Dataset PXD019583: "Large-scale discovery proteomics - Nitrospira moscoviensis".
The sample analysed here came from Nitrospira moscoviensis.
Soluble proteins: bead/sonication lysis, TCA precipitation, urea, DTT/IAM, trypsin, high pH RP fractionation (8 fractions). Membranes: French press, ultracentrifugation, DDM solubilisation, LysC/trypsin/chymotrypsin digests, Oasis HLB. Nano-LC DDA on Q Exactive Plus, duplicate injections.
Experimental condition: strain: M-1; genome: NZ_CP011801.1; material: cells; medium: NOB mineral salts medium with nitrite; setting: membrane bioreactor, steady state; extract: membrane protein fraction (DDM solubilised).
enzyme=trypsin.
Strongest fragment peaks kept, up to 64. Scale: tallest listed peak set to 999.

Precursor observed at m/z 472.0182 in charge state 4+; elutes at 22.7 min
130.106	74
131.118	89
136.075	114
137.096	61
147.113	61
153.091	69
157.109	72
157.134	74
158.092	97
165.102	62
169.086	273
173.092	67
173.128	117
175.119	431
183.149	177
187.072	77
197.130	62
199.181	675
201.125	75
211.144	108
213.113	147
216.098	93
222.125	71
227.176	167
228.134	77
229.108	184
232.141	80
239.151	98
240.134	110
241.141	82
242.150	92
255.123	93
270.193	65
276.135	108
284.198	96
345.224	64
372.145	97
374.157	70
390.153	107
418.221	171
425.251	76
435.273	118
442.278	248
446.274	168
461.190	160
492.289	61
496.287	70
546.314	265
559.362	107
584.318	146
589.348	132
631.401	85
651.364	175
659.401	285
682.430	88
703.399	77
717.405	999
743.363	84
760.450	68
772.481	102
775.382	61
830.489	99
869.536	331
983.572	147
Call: IQKFQADGQPLLKWGR (prob. 0.99)
Modified residues: none
Monoisotopic mass: 1884.0370 Da
Precursor error: +3.5 ppm
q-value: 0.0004
Source protein: Putative NHL repeat protein (NITMOv2_1342, A0A0K2G9Z7)
Location: 293-308
Neutral mass: 1884.044 Da
Labelled peaks:
175.119 → y1
232.141 → y2
418.221 → y3
546.314 → y4
659.401 → y5
772.481 → y6
869.536 → y7
435.273 → y7(2+)
242.150 → b2
157.109 → y1-H2O
158.092 → y1-NH3